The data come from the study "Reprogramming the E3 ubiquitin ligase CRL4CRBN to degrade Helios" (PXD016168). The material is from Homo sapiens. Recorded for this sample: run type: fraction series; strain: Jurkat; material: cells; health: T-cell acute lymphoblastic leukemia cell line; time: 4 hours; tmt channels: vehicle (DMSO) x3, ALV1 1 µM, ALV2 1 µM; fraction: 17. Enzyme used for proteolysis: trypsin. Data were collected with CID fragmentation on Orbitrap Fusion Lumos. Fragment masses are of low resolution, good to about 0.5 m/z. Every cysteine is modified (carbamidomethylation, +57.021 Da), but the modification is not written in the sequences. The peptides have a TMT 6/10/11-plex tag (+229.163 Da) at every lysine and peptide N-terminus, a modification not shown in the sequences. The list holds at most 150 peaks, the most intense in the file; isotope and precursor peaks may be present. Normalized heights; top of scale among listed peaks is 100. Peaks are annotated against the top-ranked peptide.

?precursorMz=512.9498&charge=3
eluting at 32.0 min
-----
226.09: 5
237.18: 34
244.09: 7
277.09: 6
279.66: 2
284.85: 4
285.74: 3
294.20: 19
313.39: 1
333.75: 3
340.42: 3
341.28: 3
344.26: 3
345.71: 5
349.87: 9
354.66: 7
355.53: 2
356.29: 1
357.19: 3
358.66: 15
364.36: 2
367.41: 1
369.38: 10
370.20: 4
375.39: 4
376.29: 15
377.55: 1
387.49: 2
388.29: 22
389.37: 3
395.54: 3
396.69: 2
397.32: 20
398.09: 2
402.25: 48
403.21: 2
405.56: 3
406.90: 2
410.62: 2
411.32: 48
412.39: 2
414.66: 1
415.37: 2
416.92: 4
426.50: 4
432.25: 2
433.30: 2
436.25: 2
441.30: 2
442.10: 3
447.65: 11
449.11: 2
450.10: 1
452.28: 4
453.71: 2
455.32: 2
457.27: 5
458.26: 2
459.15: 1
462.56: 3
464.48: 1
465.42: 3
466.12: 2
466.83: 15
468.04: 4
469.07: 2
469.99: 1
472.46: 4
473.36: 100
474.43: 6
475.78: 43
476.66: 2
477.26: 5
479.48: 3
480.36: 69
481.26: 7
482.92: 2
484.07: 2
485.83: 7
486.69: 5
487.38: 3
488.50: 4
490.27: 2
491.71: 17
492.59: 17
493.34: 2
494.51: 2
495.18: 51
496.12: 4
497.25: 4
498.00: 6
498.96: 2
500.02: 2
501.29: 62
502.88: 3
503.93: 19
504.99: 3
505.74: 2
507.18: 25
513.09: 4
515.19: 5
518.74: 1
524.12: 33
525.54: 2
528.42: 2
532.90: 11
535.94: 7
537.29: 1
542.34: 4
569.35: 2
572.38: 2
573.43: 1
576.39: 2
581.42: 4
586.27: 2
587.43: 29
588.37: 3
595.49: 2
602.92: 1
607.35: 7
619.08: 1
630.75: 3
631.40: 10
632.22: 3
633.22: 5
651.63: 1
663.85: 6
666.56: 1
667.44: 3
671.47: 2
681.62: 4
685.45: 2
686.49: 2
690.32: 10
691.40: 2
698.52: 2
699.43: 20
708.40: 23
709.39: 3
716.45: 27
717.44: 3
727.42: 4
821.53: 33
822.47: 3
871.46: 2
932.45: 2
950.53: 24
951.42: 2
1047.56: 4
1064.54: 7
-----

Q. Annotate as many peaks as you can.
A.
| m/z | ion |
|---|---|
| 376.29 | y1 +K |
| 473.36 | y2 +P |
| 237.18 | y2++ |
| 587.43 | y3 +N |
| 294.20 | y3++ |
| 716.45 | y4 +E |
| 358.66 | y4++ |
| 607.35 | b3 +ETM[Oxidation] |
| 708.40 | b4 +T |
| 821.53 | b5 +I |
| 411.32 | b5++ |
| 950.53 | b6 +E |
| 475.78 | b6++ |
| 1064.54 | b7 +N |
| 532.90 | b7++ |
| 699.43 | y4-NH3 |
| 349.87 | y4-H2O++ |
| 690.32 | b4-H2O |
| 402.25 | b5-H2O++ |
| 466.83 | b6-H2O++ |
| 524.12 | b7-H2O++ |
| 507.18 | prec-H2O+++ |
| 474.43 | y2 isotope |
| 588.37 | y3 isotope |
| 691.40 | b4-H2O isotope |
| 709.39 | b4 isotope |
| 717.44 | y4 isotope |
| 822.47 | b5 isotope |
| 951.42 | b6 isotope |

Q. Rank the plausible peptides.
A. ETM[Oxidation]TIENPK
Confidence in the match: 0.99

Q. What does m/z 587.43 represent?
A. m/z 587.43, ion y3, the last 3 residues (NPK), charge 1+.